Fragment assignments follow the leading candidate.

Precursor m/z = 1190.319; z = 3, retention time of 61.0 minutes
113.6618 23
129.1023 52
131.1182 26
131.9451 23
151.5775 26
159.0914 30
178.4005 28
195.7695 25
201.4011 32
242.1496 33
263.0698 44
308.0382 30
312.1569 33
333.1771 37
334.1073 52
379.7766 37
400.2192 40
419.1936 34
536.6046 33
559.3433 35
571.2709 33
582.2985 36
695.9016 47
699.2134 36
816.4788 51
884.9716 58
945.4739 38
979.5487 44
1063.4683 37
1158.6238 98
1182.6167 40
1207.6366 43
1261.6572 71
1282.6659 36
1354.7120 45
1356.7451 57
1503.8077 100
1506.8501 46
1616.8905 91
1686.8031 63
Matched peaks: 333.1771 -> y3, 559.3433 -> y5, 816.4788 -> y7, 979.5487 -> y8, 1356.7451 -> y11, 1503.8077 -> y12, 1616.8905 -> y13, 400.2192 -> b4, 1506.8501 -> b16, 884.9716 -> b18 2+, 129.1023 -> y1-H2O, 334.1073 -> internal-M(+15.99)DA
Candidates, best first:
- TGIQVGLKPAGGINTVM(+15.99)DAIIFYTIYKEILGEK - 0.90
Modified residues: oxidation on M17
Formula: C164H266N38O48S
Calculated mass: 3567.9262 Da
Bonds covered: 10 of 32

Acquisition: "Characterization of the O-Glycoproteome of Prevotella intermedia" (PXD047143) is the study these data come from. Sampled organism(s): Prevotella intermedia ATCC 25611 = DSM 20706. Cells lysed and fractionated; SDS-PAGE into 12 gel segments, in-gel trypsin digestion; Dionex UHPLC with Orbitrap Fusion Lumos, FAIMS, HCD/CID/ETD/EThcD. Protease: trypsin. Which instrument? Orbitrap Fusion Lumos.